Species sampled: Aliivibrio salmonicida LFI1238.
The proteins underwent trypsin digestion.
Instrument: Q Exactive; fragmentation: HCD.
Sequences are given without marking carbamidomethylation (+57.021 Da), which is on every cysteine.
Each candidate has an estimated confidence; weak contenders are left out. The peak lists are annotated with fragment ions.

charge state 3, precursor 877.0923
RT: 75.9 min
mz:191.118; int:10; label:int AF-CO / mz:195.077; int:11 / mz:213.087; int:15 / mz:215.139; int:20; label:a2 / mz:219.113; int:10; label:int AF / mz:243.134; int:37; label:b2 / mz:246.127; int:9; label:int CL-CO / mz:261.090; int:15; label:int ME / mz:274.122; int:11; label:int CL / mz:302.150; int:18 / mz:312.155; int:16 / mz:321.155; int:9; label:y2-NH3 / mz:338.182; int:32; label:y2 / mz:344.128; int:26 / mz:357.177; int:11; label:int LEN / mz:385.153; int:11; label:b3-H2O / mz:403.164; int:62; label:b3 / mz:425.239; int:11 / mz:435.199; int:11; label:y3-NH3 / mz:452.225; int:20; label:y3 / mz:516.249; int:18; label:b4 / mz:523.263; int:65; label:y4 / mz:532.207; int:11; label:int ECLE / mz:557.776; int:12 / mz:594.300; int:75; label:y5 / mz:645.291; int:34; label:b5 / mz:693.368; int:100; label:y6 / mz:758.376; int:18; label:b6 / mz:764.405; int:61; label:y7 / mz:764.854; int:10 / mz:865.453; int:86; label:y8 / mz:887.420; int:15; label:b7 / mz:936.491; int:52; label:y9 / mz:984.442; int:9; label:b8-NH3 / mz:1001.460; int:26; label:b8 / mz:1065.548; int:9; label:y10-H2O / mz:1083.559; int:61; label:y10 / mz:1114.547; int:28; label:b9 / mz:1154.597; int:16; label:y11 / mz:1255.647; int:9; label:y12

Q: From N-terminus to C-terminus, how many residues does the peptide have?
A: 23 residues long.

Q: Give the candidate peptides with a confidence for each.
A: IECLELENLMETAFATAVAANYR
Assignment confidence: near certain, 99%
Next best: nothing close

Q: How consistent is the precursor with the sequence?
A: Compared with the calculated m/z (877.0927), the error amounts to -0.5 ppm.